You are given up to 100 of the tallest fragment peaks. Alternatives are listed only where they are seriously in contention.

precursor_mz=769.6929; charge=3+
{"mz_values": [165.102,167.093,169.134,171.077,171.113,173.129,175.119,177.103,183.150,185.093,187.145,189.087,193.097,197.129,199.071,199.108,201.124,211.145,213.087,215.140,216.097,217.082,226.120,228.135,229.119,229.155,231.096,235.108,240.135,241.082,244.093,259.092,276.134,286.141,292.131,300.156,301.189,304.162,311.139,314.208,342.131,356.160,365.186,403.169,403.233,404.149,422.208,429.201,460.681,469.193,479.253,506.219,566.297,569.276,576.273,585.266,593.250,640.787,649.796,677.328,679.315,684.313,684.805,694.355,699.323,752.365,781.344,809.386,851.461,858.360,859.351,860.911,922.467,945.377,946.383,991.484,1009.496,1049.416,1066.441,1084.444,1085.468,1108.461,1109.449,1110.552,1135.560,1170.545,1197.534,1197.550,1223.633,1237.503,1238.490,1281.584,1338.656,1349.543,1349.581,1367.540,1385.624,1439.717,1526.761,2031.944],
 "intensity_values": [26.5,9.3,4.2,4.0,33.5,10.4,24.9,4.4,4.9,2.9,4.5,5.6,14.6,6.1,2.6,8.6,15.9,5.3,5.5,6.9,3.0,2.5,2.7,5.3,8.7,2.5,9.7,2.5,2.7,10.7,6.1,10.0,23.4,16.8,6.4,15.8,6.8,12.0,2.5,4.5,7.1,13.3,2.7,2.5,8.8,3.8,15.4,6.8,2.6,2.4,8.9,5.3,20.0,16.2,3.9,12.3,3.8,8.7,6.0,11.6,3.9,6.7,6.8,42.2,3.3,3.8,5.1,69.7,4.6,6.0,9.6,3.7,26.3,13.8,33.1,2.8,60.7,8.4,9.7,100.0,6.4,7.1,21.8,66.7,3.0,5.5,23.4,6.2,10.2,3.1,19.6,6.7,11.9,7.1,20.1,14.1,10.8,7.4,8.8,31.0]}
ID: FQSSHH(+57.02)STDITSLDQYVER
ID confidence: moderate, 75%
Alternatives: FQSSH(+57.02)HSTDITSLDQYVER (very weak, 10%)
Protein: Endoplasmin (Hsp90b1, P08113); Location: 512-530; Species: Mus musculus; Neutral mass: 2306.057 Da
Ions assigned (first sequence): 1084.44 -> b9+, 809.39 -> y6+, 1110.55 -> y9+, 1009.50 -> y8+, 694.36 -> y5+, 2031.94 -> y17+, 922.47 -> y7+, 175.12 -> y1+, 276.13 -> b2+, 1197.53 -> b10+, 566.30 -> y4+, 201.12 -> int SL, 304.16 -> y2+, 1338.66 -> y11+, 677.33 -> y5-NH3+, 1385.62 -> b12+, 173.13 -> int SL-CO, 1223.63 -> y10+, 1066.44 -> b9-H2O+, 1526.76 -> y13+, 403.23 -> y3+, 229.12 -> int DI, 640.79 -> b11-H2O++, 1439.72 -> y12+, 215.14 -> int IT, 684.81 -> b12-NH3++, 684.31 -> b12-H2O++, 292.13 -> int QY, 244.09 -> int DQ, 197.13 -> int IT-H2O, 649.80 -> b11++, 189.09 -> int ST, 781.34 -> b6+, 187.15 -> int IT-CO, 171.08 -> int ST-H2O, 860.91 -> y14++, 216.10 -> int QS, 991.48 -> y8-H2O+, 199.07 -> int TD-H2O, 217.08 -> int TD

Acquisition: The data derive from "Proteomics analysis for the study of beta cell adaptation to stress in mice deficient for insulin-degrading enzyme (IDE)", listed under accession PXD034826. The sample was prepared from Mus musculus. Sample details: strain: NOD; material: pancreatic islets. The digesting enzyme was trypsin. The instrument used was timsTOF. Where isotope peaks gave a fragment's charge, it was converted to its singly charged m/z.